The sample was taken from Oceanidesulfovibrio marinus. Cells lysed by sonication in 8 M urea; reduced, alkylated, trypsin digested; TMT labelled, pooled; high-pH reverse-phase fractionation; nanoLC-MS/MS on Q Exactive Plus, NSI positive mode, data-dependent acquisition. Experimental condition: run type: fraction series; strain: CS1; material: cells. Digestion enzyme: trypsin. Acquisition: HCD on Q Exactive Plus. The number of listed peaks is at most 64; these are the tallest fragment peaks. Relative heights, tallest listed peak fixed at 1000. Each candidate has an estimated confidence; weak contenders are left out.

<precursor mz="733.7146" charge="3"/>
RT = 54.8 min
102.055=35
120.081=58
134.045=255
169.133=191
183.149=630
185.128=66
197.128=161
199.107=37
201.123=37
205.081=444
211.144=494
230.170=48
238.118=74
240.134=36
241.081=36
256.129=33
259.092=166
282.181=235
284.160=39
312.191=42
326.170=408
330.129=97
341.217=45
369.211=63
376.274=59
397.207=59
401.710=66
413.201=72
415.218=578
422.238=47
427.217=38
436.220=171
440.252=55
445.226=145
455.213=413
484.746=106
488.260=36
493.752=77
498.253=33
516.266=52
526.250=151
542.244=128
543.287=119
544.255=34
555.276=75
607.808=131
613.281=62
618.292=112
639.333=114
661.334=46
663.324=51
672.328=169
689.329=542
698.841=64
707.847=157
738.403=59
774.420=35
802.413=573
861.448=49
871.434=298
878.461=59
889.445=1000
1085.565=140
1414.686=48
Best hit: (+229.16)-DESGALSPVEEALVGTPIAD (prob. 99%)
Mods: a TMT 6/10/11-plex tag on the N-terminus | Formula: C92[13C]4H156N21[15N]O36 | Theoretical neutral mass: 2198.1157 Da | Error: +2.8 ppm | Intensity explained: 81% | Cleavages seen: 10 of 19 | Source protein: Periplasmic [NiFe] hydrogenase large subunit (DQK91_07035, A0A6P1ZIP9) | Location: 497-516 | Cleavage: one end was not made by the enzyme
Peak identities:
imm(E): 102.055
y1: 134.045
int(PV-CO): 169.133
int(PI-CO): 183.149
int(AL): 185.128
int(PV): 197.128
int(TP): 199.107
int(LS): 201.123
y2: 205.081
int(PI): 211.144
whole tag: 230.170
int(GTP-H2O): 238.118
int(EE-H2O): 241.081
int(GTP): 256.129
int(EE): 259.092
int(PIA): 282.181
int(SPV): 284.160
int(TPI): 312.191
int(PVE): 326.170
int(EEA): 330.129
int(ALVG): 341.217
int(ALSP): 369.211
y4-H2O: 397.207
int(SPVE): 413.201
y4: 415.218
int(PVEE): 455.213
y5-H2O: 498.253
y5: 516.266
int(PVEEA): 526.250
y6-H2O: 555.276
b4: 618.292
int(PVEEAL): 639.333
a5: 661.334
b5: 689.329
a6: 774.420
b6: 802.413
a7: 861.448
b7-H2O: 871.434
b7: 889.445
b9: 1085.565
b12: 1414.686